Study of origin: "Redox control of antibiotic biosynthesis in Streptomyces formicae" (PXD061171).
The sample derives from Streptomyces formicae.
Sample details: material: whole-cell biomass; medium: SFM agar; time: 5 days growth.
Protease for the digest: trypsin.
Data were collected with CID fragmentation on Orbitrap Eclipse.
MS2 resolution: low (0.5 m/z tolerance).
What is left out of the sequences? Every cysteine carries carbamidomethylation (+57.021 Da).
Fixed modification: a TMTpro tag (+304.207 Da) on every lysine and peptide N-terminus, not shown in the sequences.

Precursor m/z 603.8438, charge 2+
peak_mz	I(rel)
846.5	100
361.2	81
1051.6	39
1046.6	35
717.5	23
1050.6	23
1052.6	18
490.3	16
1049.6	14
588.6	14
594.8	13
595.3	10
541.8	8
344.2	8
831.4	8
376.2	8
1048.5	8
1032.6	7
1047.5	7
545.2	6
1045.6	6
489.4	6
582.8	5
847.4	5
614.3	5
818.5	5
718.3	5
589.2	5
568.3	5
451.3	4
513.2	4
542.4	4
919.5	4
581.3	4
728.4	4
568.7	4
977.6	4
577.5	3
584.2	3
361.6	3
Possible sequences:
  ALVEEWR - confident, 99%
Modified residues: only the fixed ones; Formula: C49[13C]7H88N12[15N]2O15; Monoisotopic mass: 1205.6729 Da; Explained intensity: 55%; Bond coverage: 6 of 6; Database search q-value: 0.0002; Protein's organism: Streptomyces formicae; Precursor neutral mass: 1205.673 Da
Matched peaks:
mz,ion
344.2,y2-17
361.2,y2
376.2,b1
489.4,b2
490.3,y3
588.6,b3
594.8,precursor-18^2
717.5,b4
818.5,a5
831.4,y6
846.5,b5
847.4,b5 iso1
1032.6,b6